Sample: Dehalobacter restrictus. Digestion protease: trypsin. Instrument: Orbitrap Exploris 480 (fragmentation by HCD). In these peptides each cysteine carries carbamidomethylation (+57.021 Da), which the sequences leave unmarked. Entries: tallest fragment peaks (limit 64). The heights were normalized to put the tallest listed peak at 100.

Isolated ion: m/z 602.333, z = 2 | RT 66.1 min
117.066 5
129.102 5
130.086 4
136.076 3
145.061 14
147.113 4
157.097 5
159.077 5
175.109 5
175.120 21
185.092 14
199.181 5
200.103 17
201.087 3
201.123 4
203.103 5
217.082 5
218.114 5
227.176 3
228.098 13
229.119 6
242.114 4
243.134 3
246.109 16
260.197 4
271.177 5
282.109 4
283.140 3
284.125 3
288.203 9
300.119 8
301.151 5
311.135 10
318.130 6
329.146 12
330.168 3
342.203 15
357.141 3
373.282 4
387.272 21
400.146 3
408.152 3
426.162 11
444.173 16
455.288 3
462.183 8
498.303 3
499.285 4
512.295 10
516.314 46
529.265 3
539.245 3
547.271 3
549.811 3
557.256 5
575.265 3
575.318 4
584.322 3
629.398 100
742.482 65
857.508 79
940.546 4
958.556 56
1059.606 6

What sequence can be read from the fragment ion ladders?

A precursor at m/z 602.333 with charge 2+ means a neutral mass of 1202.651 Da.

Stepping through the y ions from the C-terminus, beginning from water plus a proton (19.018):
y1 175.120: +156.102 = R
y2 288.203: +113.083 = L/I
y3 387.272: +99.069 = V
y4 516.314: +129.042 = E
y5 629.398: +113.084 = L/I
y6 742.482: +113.084 = L/I
y7 857.508: +115.026 = D
y8 958.556: +101.048 = T
y9 1059.606: +101.050 = T
Step from the final y ion to the whole peptide (MH+): 144.05 = possibly G + S (order not shown)

Start at 1.007 (a proton) and follow the b series from the N-terminus:
b2 145.061: +144.054 = possibly G + S (order not shown)
b3 246.109: +101.048 = T
b5 462.183: +216.074 = possibly D + T, or E + S (order not shown)
b6 575.265: +113.082 = L/I

These singly charged ions give only part of the sequence: [144.054 Da]TTDLLEVLR. Each L may be isoleucine.

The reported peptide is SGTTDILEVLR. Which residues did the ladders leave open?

144.054 = SG (calculated 144.053)
The whole peptide comes to 1202.651 Da, against 1202.651 measured.

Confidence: near certain, 99%
Fragment annotation: y1 = 175.120 | y2 = 288.203 | y3 = 387.272 | y4 = 516.314 | y5 = 629.398 | y6 = 742.482 | y7 = 857.508 | y8 = 958.556 | y9 = 1059.606 | b2 = 145.061 | b3 = 246.109 | b5 = 462.183 | b6 = 575.265 | y2-NH3 = 271.177 | y4-H2O = 498.303 | y4-NH3 = 499.285 | y8-H2O = 940.546 | y10-H2O++ = 549.811 | b3-H2O = 228.098 | b4-H2O = 329.146 | b5-H2O = 444.173 | b6-H2O = 557.256 | a2 = 117.066 | a3 = 218.114 | a6 = 547.271 | GT internal = 159.077 | TT-CO internal = 175.109 | TT-H2O internal = 185.092 | IL-CO internal = 199.181 | DI-CO internal = 201.123 | TT internal = 203.103 | TD internal = 217.082 | IL internal = 227.176 | DI internal = 229.119 | LE internal = 243.134 | TTD-H2O internal = 300.119 | TTD internal = 318.130 | TDI internal = 330.168 | DIL internal = 342.203 | ILEV internal = 455.288